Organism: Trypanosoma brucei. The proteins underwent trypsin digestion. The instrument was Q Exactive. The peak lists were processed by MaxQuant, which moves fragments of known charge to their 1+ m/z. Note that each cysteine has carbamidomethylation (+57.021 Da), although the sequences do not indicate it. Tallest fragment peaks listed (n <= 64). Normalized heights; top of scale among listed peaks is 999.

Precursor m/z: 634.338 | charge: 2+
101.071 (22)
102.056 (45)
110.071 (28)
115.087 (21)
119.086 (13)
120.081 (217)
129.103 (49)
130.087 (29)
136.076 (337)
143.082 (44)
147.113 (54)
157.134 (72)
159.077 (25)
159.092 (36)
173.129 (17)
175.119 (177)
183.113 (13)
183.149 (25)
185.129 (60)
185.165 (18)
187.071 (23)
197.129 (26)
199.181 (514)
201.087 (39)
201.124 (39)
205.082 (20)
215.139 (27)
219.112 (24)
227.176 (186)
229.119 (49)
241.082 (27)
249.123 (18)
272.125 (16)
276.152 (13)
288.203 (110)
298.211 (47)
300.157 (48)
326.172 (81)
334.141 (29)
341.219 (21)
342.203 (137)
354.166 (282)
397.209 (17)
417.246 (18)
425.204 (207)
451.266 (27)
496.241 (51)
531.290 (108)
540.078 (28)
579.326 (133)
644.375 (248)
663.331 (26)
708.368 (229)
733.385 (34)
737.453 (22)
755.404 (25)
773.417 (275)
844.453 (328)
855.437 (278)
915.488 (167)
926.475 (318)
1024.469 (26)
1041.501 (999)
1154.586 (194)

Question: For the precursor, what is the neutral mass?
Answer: That works out to 1266.661 Da: (m/z − 1.00728) × 2.

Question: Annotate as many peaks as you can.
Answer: 101.071 is Q immonium | 102.056 is E immonium | 120.081 is F immonium | 136.076 is Y immonium | 159.077 is internal DA-CO | 175.119 is y1 | 187.071 is internal DA | 199.181 is a2 | 201.124 is internal LD-CO | 219.112 is internal AF | 227.176 is b2 | 229.119 is internal LD | 288.203 is y2 | 300.157 is internal LDA | 334.141 is internal DAF | 342.203 is b3 | 451.266 is y3 | 579.326 is y4 | 708.368 is y5 | 855.437 is y6 | 926.475 is y7 | 1024.469 is y8-NH3 | 1041.501 is y8 | 1154.586 is y9

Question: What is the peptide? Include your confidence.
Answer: ILDAFEQYLR [high, 99%]

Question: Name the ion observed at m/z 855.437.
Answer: That's y6 at m/z 855.437, in other words the last 6 residues (FEQYLR), charge 1+.

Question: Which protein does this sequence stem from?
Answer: Sodium stibogluconate resistance protein (Tb07.27E10.660, Q57ZF5), residues 209 to 218.

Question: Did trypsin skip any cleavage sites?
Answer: None present.